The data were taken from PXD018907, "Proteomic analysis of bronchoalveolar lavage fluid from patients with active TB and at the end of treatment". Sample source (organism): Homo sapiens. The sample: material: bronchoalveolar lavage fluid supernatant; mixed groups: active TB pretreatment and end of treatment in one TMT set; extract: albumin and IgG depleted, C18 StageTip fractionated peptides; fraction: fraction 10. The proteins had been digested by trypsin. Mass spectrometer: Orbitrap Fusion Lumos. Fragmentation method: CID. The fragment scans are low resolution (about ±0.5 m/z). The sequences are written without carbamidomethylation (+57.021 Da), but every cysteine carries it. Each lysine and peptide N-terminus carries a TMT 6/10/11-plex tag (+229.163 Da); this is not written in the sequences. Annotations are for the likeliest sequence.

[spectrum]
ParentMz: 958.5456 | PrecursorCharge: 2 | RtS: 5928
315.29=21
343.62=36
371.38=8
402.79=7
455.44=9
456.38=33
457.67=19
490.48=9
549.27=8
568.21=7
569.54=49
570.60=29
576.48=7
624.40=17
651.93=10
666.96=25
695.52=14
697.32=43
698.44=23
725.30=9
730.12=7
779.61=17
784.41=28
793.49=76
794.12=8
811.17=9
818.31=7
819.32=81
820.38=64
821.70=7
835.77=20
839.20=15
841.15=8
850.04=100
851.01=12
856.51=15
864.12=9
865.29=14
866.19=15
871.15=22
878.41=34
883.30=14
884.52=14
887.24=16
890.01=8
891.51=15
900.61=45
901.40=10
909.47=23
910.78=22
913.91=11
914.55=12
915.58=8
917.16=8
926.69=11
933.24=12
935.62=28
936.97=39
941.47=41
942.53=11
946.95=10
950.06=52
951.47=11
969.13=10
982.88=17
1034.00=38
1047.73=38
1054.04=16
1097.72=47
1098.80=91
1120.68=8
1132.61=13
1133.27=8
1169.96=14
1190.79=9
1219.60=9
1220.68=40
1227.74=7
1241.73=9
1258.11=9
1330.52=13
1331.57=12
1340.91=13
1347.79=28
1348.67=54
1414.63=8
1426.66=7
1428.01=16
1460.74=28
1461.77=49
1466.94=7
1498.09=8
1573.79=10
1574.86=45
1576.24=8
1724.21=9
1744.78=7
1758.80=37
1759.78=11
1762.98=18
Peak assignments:
315.29	a1
371.38	y3-H2O
456.38	b2
569.54	b3
697.32	b4
698.44	b4 iso1
784.41	b5
819.32	y7
982.88	b7
1097.72	b8
1132.61	y10
1219.60	y11
1347.79	y12
1460.74	y13
1573.79	y14
Assignment: LLLQSVVDANMNTLR (99%)
PTMs: only the fixed ones
Elemental formula: C80[13C]4H147N22[15N]O25S
Theoretical neutral mass: 1915.0764 Da
Intensity explained: 20%
Bonds covered: 7 of 14
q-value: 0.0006
Protein match: Beta-mannosidase (MANBA, O00462)
Organism: Homo sapiens